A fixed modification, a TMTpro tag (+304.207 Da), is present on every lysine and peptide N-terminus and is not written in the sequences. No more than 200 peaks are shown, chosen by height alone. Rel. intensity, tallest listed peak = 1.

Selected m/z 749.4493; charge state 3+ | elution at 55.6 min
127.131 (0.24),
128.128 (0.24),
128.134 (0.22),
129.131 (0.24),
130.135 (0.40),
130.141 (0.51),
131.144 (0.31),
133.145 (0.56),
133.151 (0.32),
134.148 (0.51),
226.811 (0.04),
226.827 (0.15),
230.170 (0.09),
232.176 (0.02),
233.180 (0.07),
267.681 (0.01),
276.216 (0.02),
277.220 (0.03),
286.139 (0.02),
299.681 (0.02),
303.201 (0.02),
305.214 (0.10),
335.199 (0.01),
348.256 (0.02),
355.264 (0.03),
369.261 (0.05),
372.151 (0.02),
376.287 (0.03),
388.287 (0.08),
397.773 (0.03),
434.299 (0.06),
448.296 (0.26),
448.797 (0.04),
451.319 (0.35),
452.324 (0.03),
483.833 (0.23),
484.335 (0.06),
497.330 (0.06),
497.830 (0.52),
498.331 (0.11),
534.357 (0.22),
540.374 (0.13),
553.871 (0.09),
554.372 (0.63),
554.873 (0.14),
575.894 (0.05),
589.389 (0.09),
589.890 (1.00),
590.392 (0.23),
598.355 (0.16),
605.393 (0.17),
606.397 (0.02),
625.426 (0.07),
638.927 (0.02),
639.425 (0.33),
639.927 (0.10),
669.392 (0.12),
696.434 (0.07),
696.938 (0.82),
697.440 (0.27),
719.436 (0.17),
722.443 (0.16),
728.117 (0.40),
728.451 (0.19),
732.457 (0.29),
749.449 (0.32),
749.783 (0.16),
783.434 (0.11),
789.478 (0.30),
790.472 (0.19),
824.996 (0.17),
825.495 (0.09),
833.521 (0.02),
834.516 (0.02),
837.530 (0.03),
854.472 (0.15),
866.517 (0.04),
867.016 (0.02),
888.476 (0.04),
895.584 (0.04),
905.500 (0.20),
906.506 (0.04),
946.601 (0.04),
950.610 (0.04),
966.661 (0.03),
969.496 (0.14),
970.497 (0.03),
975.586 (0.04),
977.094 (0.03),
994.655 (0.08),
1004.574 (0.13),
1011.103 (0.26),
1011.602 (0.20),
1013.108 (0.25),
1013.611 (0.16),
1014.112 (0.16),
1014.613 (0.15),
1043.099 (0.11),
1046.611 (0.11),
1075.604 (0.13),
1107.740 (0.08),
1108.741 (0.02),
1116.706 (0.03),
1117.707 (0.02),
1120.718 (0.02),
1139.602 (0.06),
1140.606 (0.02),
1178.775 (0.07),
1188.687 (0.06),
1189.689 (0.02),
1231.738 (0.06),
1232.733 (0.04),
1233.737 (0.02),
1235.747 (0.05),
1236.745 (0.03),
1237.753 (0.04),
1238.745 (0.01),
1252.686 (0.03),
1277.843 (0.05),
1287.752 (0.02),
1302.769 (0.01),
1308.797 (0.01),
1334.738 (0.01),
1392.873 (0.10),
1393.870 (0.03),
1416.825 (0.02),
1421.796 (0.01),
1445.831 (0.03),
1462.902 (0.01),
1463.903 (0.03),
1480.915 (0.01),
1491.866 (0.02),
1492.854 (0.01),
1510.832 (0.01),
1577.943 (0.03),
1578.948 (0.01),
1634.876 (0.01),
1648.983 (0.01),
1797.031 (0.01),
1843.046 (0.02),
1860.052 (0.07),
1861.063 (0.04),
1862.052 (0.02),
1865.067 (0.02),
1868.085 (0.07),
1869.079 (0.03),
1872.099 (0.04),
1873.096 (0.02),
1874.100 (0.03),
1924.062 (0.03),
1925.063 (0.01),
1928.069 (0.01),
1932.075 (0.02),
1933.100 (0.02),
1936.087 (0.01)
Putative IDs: {"KGTVIAVDANAM[+15.9949]K": "99%"}
Mass error: -1.1 ppm | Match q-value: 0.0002
Interpreted peaks:
  451.319 y1 +K
  598.355 y2 +M[+15.9949]
  299.681 y2++
  669.392 y3 +A
  335.199 y3++
  783.434 y4 +N
  854.472 y5 +A
  969.496 y6 +D
  1139.602 y8 +AV
  1252.686 y9 +I
  369.261 b1++ +K
  397.773 b2++ +G
  895.584 b3 +T
  448.296 b3++
  994.655 b4 +V
  497.830 b4++
  1107.740 b5 +I
  554.372 b5++
  1178.775 b6 +A
  589.890 b6++
  1277.843 b7 +V
  639.425 b7++
  1392.873 b8 +D
  696.938 b8++
  1463.903 b9 +A
  732.457 b9++
  1577.943 b10 +N
  789.478 b10++
  1648.983 b11 +A
  824.996 b11++
  534.357 y2-CH4SO
  267.681 y2-CH4SO++
  605.393 y3-CH4SO
  303.201 y3-CH4SO++
  719.436 y4-CH4SO
  790.472 y5-CH4SO
  905.500 y6-CH4SO
  1004.574 y7-CH4SO
  1075.604 y8-CH4SO
  1188.687 y9-CH4SO
  1287.752 y10-CH4SO
  1334.738 y10-NH3
  1445.831 y12-CH4SO
  966.661 a4
  728.117 precursor-CH4SO+++
  749.449 precursor+++
  286.139 internal-AVD
  372.151 internal-DANA
  305.214 tag ion
  127.131 reporter ion
  128.128 reporter ion
  128.134 reporter ion
  129.131 reporter ion
  130.135 reporter ion
  130.141 reporter ion
  131.144 reporter ion
  133.145 reporter ion
  133.151 reporter ion
  134.148 reporter ion
  448.797 b3++ isotope
  452.324 y1 isotope
  498.331 b4++ isotope
  554.873 b5++ isotope
  590.392 b6++ isotope
  606.397 y3-CH4SO isotope
  639.927 b7++ isotope
  697.440 b8++ isotope
  728.451 precursor-CH4SO+++ isotope
  749.783 precursor+++ isotope
  825.495 b11++ isotope
  906.506 y6-CH4SO isotope
  970.497 y6 isotope
  1108.741 b5 isotope
  1140.606 y8 isotope
  1189.689 y9-CH4SO isotope
  1393.870 b8 isotope
  1578.948 b10 isotope

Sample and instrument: The specimen is from Bdellovibrio bacteriovorus HD100. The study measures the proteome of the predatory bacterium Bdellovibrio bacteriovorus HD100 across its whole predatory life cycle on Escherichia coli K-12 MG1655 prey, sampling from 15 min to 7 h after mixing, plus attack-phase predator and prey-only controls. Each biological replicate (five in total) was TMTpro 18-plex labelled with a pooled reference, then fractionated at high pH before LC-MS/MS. Recorded for this sample: strain: HD100 and K-12 MG1655; material: cell pellet; genotype: wild type; medium: Ca/HEPES buffer. Cleavage enzyme: trypsin. Spectra from Orbitrap Fusion Lumos.